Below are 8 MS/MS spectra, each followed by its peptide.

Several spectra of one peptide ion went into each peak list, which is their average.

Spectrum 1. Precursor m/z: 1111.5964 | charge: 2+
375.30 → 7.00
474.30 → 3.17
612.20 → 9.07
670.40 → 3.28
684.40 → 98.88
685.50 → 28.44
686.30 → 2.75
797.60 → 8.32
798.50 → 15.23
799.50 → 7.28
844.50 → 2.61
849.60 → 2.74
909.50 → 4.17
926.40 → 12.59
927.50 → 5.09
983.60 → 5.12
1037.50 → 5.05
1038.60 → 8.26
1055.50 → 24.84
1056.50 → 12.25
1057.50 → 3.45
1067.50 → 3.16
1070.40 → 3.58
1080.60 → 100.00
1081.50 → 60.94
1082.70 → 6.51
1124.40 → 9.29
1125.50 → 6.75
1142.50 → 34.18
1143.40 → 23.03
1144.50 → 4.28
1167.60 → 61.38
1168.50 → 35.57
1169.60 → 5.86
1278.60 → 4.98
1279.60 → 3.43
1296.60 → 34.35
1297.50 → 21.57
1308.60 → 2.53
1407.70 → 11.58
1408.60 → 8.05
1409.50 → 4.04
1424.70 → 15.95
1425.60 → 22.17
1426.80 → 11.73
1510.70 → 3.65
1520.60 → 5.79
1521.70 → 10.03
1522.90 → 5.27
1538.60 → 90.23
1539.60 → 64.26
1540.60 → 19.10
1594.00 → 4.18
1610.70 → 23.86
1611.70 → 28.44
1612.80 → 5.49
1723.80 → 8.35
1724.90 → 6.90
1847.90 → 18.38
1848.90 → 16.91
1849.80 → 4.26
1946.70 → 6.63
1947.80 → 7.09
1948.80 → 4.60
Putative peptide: AAQDIIWQESPWIPLVVEK
P(correct): 0.99
Alternatives: none in contention
Ions assigned: y3 375.30; y4 474.30; y6 684.40; y8 983.60; y9 1080.60; y10 1167.60; y11 1296.60; y12 1424.70; y13 1610.70; y14 1723.80; b6 612.20; b7 798.50; b8 926.40; b9 1055.50; b10 1142.50; b12 1425.60; b13 1538.60; b16 1847.90; y11-H2O 1278.60; b8-NH3 909.50; b9-H2O 1037.50; b10-H2O 1124.40; b13-H2O 1520.60; b13-NH3 1521.70; a13 1510.70; y7 or y13-NH3++ 797.60; y12-NH3 or b12-H2O 1407.70; y6 isotope 685.50; b7 isotope 799.50; b8 isotope 927.50; b9 isotope 1056.50; y9 isotope 1081.50; b10 isotope 1143.40; y10 isotope 1168.50; y11 isotope 1297.50; b13 isotope 1539.60; y13 isotope 1611.70; y14 isotope 1724.90; b16 isotope 1848.90

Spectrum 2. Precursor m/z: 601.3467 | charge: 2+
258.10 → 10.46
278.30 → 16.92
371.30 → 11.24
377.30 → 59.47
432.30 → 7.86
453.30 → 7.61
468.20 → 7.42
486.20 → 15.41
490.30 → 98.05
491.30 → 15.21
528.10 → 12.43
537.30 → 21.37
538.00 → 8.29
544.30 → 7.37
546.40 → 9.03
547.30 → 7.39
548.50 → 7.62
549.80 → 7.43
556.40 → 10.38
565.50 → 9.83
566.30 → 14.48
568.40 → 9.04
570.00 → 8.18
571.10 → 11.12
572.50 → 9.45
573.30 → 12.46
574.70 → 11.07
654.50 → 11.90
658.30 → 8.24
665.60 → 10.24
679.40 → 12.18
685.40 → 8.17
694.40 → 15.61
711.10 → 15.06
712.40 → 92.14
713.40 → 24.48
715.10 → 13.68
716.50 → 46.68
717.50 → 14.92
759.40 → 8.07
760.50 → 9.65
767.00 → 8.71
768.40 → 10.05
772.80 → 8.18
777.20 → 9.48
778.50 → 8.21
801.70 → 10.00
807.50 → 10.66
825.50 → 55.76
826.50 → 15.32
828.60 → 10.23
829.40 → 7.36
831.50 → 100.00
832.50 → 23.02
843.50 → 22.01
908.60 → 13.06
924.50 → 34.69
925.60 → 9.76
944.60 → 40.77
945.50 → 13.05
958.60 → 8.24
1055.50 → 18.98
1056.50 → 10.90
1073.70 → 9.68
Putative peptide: GAELDLLIVMK
P(correct): 0.99
Alternatives: none in contention
Ions assigned: y2 278.30; y3 377.30; y4 490.30; y6 716.50; y7 831.50; y8 944.60; y9 1073.70; y9++ 537.30; b3 258.10; b4 371.30; b5 486.20; b7 712.40; b8 825.50; b9 924.50; b10 1055.50; b5-H2O 468.20; b7-H2O 694.40; b8-H2O 807.50; y4 isotope 491.30; b7 isotope 713.40; y6 isotope 717.50; b8 isotope 826.50; y7 isotope 832.50; b9 isotope 925.60; y8 isotope 945.50; b10 isotope 1056.50

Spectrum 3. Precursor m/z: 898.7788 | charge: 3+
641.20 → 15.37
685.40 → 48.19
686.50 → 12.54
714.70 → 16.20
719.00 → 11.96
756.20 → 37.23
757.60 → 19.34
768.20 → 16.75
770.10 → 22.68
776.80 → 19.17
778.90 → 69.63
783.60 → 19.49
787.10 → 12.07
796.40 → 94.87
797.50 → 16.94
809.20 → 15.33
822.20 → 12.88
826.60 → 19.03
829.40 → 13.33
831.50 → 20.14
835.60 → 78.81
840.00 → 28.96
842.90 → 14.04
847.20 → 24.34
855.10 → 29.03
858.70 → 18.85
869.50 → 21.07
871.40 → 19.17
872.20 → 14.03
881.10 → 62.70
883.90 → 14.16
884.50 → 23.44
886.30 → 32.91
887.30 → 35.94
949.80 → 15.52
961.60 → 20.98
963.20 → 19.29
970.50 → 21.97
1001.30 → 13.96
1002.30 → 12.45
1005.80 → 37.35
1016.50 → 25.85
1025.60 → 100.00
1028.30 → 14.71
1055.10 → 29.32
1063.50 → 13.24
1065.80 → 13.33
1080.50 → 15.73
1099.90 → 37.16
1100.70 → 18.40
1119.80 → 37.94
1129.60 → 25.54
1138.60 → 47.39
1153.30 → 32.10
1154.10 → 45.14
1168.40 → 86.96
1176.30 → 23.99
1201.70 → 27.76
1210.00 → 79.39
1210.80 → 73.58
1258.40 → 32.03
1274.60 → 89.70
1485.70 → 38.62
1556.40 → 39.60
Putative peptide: DDLLEVAMELENIALNDPYFIEK
P(correct): 0.99
Alternatives: none in contention
Ions assigned: y6 796.40; y8 1025.60; y9 1138.60; y12++ 719.00; y13++ 783.60; y14++ 840.00; y17++ 1005.80; y18++ 1055.10; y19++ 1119.80; y20++ 1176.30; b6 685.40; b7 756.20; b8 887.30; b9 1016.50; b10 1129.60; b11 1258.40; b13 1485.70; b14++ 778.90; b15++ 835.60; b17++ 949.80; b19++ 1080.50; b20++ 1153.30; b21++ 1210.00; b22++ 1274.60; b14-H2O++ 770.10; b15-H2O++ 826.60; b6 isotope 686.50; y6 isotope 797.50

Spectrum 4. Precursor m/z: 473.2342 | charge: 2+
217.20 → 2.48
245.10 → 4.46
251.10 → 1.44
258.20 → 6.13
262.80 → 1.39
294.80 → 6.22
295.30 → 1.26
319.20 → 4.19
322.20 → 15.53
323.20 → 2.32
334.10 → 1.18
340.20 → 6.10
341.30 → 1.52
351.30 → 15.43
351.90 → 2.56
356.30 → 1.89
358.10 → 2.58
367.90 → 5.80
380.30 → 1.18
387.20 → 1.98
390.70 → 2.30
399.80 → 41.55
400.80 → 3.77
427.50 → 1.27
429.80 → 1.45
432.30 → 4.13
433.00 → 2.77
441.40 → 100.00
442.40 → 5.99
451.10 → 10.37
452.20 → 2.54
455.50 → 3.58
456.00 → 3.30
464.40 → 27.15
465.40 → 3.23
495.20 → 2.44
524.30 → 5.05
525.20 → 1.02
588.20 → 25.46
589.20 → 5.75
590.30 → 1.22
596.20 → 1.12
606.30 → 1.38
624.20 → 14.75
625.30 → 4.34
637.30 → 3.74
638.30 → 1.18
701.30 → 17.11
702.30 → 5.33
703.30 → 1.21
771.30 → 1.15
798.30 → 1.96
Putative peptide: FPLHEM(ox)R
P(correct): 0.99
Alternatives: none in contention
Ions assigned: y2 322.20; y3 451.10; y4 588.20; y5 701.30; y5++ 351.30; y6++ 399.80; b2 245.10; b3 358.10; b4 495.20; b5 624.20; b3-H2O 340.20; a2 217.20; prec-H2O++ 464.40; y3 isotope 452.20; y4 isotope 589.20; b5 isotope 625.30; y5 isotope 702.30

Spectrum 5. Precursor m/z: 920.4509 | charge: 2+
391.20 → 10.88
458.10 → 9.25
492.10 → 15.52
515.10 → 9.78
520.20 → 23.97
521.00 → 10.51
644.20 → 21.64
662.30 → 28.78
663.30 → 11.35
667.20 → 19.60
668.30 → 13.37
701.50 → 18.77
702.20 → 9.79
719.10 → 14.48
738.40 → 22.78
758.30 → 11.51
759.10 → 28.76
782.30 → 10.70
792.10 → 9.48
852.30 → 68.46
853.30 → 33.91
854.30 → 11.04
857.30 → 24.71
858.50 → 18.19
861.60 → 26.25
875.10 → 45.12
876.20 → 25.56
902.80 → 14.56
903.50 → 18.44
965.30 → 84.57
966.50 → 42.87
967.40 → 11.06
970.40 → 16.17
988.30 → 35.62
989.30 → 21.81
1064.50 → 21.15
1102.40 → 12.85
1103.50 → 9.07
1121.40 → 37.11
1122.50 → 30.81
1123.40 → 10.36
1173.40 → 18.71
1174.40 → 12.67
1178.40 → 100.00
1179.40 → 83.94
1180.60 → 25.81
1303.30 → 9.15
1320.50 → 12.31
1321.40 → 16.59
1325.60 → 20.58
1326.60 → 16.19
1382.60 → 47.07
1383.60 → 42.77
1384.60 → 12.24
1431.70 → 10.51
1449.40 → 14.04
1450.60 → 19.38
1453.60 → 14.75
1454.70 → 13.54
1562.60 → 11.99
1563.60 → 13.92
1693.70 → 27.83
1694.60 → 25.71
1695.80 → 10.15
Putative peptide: ADAEAGFGGVLNAFELMK
P(correct): 0.99
Alternatives: none in contention
Ions assigned: y3 391.20; y4 520.20; y5 667.20; y6 738.40; y7 852.30; y8 965.30; y9 1064.50; y10 1121.40; y11 1178.40; y12 1325.60; y13 1382.60; y14 1453.60; y15++ 792.10; b5 458.10; b6 515.10; b7 662.30; b8 719.10; b10 875.10; b11 988.30; b12 1102.40; b13 1173.40; b14 1320.50; b15 1449.40; b16 1562.60; b17 1693.70; b7-H2O 644.20; b9-H2O 758.30; b10-H2O 857.30; b11-H2O 970.40; b7 isotope 663.30; y7 isotope 853.30; b10 isotope 876.20; b11 isotope 989.30; b12 isotope 1103.50; y10 isotope 1122.50; b13 isotope 1174.40; y11 isotope 1179.40; y12 isotope 1326.60; y13 isotope 1383.60; y14 isotope 1454.70; b16 isotope 1563.60; b17 isotope 1694.60

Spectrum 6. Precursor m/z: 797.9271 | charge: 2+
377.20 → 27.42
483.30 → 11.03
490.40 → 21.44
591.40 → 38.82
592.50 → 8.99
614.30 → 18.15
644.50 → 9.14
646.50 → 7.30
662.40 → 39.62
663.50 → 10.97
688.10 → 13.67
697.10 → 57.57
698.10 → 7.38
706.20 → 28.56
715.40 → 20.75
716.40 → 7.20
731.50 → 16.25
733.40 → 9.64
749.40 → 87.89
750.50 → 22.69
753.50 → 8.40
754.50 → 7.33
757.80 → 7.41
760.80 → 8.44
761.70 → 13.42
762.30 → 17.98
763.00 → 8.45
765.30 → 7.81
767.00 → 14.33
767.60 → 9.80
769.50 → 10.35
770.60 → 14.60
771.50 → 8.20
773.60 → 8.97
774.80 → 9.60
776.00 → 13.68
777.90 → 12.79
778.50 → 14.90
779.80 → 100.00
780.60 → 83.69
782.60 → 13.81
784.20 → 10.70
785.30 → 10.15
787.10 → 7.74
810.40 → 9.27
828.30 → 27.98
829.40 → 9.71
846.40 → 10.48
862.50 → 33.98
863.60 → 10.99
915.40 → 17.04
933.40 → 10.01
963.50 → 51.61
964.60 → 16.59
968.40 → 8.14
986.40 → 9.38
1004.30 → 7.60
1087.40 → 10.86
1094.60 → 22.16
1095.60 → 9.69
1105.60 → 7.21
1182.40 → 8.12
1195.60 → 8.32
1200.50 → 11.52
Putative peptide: ALTGGTMTLSATLTTR
P(correct): 0.99
Alternatives: none in contention
Ions assigned: y3 377.20; y4 490.40; y5 591.40; y6 662.40; y7 749.40; y8 862.50; y9 963.50; y10 1094.60; y11 1195.60; b8 733.40; b9 846.40; b10 933.40; b12 1105.60; y13-H2O++ 646.50; y14-H2O++ 697.10; b6-H2O 483.30; b7-H2O 614.30; b8-H2O 715.40; b10-H2O 915.40; y5 isotope 592.50; y6 isotope 663.50; b8-H2O isotope 716.40; y7 isotope 750.50; y8 isotope 863.60; y9 isotope 964.60; y10 isotope 1095.60

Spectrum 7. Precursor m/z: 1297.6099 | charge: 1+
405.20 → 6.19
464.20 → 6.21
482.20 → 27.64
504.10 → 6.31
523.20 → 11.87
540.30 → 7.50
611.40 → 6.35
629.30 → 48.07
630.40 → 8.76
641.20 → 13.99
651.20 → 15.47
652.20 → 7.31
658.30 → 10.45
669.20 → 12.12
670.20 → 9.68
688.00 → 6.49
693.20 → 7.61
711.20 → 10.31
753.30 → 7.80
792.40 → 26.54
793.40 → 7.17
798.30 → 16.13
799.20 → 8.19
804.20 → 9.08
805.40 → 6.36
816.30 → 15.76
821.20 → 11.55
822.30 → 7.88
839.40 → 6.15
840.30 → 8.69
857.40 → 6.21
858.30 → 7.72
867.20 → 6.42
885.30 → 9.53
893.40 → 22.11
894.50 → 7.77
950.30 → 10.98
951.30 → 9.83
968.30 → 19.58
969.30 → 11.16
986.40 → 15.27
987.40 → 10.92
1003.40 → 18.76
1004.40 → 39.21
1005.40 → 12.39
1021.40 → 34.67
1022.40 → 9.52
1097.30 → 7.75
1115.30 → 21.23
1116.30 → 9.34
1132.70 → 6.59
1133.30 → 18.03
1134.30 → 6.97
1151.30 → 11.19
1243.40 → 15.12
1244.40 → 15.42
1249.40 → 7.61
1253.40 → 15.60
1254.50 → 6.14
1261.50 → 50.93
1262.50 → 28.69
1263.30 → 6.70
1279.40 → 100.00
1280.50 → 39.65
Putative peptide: FEQTYFSTFK
P(correct): 0.99
Alternatives: none in contention
Ions assigned: y4 482.20; y5 629.30; y6 792.40; y7 893.40; y8 1021.40; b5 669.20; b6 816.30; b8 1004.40; y8-H2O 1003.40; b5-H2O 651.20; b6-H2O 798.30; b7-H2O 885.30; b8-H2O 986.40; a5 641.20; y5 isotope 630.40; b5-H2O isotope 652.20; y6 isotope 793.40; b6-H2O isotope 799.20; y7 isotope 894.50; b8-H2O isotope 987.40; b8 isotope 1005.40; y8 isotope 1022.40

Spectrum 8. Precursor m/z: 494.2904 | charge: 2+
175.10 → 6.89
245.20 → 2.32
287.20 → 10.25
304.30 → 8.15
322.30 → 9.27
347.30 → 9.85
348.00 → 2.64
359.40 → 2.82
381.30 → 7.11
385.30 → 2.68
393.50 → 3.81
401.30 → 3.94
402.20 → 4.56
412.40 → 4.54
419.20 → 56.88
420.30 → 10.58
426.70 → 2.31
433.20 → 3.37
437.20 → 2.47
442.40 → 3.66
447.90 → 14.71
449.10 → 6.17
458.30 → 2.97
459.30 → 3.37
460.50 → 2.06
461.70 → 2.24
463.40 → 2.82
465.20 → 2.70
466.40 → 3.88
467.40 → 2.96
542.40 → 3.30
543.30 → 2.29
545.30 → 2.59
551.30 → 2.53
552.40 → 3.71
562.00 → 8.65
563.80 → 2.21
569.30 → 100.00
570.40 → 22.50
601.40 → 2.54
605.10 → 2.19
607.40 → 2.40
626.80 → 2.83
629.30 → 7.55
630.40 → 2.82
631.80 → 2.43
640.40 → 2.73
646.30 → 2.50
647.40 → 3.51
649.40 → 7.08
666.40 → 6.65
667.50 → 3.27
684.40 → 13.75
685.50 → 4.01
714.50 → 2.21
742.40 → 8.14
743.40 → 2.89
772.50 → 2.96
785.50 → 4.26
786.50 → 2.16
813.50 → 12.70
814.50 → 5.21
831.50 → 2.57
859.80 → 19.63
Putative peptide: FRDPILAR
P(correct): 0.99
Alternatives: none in contention
Ions assigned: y1 175.10; y5 569.30; y6 684.40; b2 304.30; b3 419.20; b5 629.30; b6 742.40; b7 813.50; y6-H2O 666.40; b2-NH3 287.20; b3-NH3 402.20; a7 785.50; b3 isotope 420.30; y5 isotope 570.40; b5 isotope 630.40; y6-H2O isotope 667.50; y6 isotope 685.50; b6 isotope 743.40; b7 isotope 814.50

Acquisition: Derived from Escherichia coli. Fragmentation type: CID. The fragment scans are low resolution (about ±0.5 m/z).